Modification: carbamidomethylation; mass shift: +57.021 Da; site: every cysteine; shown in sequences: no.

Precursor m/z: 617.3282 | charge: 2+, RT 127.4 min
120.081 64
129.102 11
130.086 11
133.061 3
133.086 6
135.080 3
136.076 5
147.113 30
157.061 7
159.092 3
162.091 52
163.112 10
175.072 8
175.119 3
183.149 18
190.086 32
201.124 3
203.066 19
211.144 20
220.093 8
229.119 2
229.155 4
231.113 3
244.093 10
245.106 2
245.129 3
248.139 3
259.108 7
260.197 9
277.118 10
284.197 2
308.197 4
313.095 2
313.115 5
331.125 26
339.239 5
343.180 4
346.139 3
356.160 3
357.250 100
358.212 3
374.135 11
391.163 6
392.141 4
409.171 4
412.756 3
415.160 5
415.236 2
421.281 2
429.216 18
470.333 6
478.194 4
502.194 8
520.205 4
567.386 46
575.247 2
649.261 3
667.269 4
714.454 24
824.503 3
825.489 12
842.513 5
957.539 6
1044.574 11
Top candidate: (+42.01)-FSDQFPLPLK
Estimated probability: 90%
Chemical formula: C60H88N12O16
Precursor error: -1.8 ppm
Protein match: Transportin-1 (TNPO1, Q92973)
Residues: 880-889
Order not fixed by the main ion series: none
Peak annotations:
120.08	immonium F
129.10	y1-H2O
130.09	y1-NH3
147.11	y1
162.09	a1
175.07	int(SD-CO)
183.15	int(PL-CO)
190.09	b1
203.07	int(SD)
211.14	int(PL)
244.09	int(DQ)
245.13	int(FP)
259.11	b2-H2O
260.20	y2
277.12	b2
284.20	y5(2+)
308.20	int(PLP)
313.12	int(SDQ-H2O)
331.13	int(SDQ)
339.24	y3-H2O
357.25	y3
358.21	int(FPL)
374.14	b3-H2O
391.16	int(DQF)
392.14	b3
421.28	int(PLPL)
470.33	y4
478.19	int(SDQF)
502.19	b4-H2O
520.21	b4
567.39	y5
649.26	b5-H2O
667.27	b5
714.45	y6
825.49	y7-NH3
842.51	y7
957.54	y8
1044.57	y9

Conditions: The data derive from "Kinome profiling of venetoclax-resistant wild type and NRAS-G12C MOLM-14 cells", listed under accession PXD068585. The origin of the sample is Homo sapiens. Experimental condition: strain: MOLM-14; material: cells; genotype: NRAS G12C; extract: multiplexed kinase inhibitor bead enrichment. enzyme=trypsin. Instrument and fragmentation method: Q Exactive HF, HCD.